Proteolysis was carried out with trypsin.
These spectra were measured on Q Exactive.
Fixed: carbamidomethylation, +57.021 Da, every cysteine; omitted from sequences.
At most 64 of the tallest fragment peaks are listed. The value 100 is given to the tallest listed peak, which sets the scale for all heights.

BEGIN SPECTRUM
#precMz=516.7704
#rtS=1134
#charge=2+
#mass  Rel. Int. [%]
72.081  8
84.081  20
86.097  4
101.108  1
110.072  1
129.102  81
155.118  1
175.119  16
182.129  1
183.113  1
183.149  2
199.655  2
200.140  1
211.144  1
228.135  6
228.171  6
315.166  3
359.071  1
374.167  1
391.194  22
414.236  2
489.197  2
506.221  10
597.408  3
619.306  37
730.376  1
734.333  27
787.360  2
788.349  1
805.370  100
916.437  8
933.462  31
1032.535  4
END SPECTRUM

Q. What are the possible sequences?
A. VKADIDTDR
Match confidence: 0.99

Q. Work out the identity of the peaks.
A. 175.119 -> y1, 391.194 -> y3, 506.221 -> y4, 619.306 -> y5, 734.333 -> y6, 805.370 -> y7, 933.462 -> y8, 228.171 -> b2, 414.236 -> b4, 374.167 -> y3-NH3, 489.197 -> y4-NH3, 787.360 -> y7-H2O, 788.349 -> y7-NH3, 916.437 -> y8-NH3, 211.144 -> b2-NH3, 1032.535 -> prec, 200.140 -> KA internal, 315.166 -> KAD internal, 72.081 -> V immonium, 84.081 -> K-NH3 immonium, 86.097 -> L/I immonium, 101.108 -> K immonium

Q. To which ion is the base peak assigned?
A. Peak m/z 805.370 -> y7: the last 7 residues (ADIDTDR), charge 1+.

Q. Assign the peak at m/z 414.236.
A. m/z 414.236 is b4: the first 4 residues (VKAD), charge 1+.

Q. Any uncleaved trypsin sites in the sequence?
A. Uncut after K2; total 1.

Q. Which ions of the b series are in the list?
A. b2 and b4.